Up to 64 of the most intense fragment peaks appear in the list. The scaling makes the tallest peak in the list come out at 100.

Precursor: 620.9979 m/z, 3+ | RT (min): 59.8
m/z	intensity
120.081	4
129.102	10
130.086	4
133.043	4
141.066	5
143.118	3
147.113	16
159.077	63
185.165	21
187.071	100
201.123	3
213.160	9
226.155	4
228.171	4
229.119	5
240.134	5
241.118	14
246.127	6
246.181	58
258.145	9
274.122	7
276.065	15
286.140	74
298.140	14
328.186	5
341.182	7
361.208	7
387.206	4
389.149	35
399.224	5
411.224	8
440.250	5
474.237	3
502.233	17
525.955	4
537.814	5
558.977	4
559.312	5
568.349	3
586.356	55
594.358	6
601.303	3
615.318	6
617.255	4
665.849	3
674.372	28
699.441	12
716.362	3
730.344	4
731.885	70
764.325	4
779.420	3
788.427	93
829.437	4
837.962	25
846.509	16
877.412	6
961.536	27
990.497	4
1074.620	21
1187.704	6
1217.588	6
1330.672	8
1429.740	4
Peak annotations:
* 187.071 = b2
* 788.427 = y13(2+)
* 286.140 = b3
* 731.885 = y12(2+)
* 159.077 = a2
* 246.181 = y2
* 586.356 = y5
* 389.149 = int(LDC(+57.02))
* 674.372 = y11(2+)
* 961.536 = y8
* 837.962 = y14(2+)
* 185.165 = int(VL-28)
* 1074.620 = y9
* 502.233 = int(LDC(+57.02)L)
* 147.113 = y1
* 846.509 = y7
* 276.065 = int(DC(+57.02))
* 699.441 = y6
* 129.102 = y1-18
* 213.160 = int(VL)
* 258.145 = a3
* 361.208 = y3
* 274.122 = int(C(+57.02)L)
* 341.182 = int(PKD)
* 594.358 = y10(2+)
* 615.318 = precursor-17(3+)
* 1187.704 = y10
* 246.127 = int(C(+57.02)L-28)
* 559.312 = y14(3+) iso1
* 399.224 = b4
* 229.119 = int(LD)
* 537.814 = y9(2+)
* 440.250 = int(PKDV)
* 328.186 = int(VLD)
* 120.081 = imm(F)
* 130.086 = y1-17
* 558.977 = y14(3+)
* 525.955 = y13(3+)
* 226.155 = int(PK)
* 228.171 = y2-18
* 133.043 = imm(C(cam))
* 387.206 = int(C(+57.02)LL)
* 201.123 = int(LD-28)
* 779.420 = y13-18(2+)
* 568.349 = y5-18
Interpretation: DAVLDC(+57.02)LLDFLPKDVK (confidence 99%)
Calculated monoisotopic mass: 1859.9703 Da
Mass error: +0.9 ppm
Explained intensity: 89%
Order not fixed by the main ion series: D1-A2, P12-K13

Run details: Sample details: run type: standard. Which fragmentation method? HCD. Sample: chemically synthesised peptides.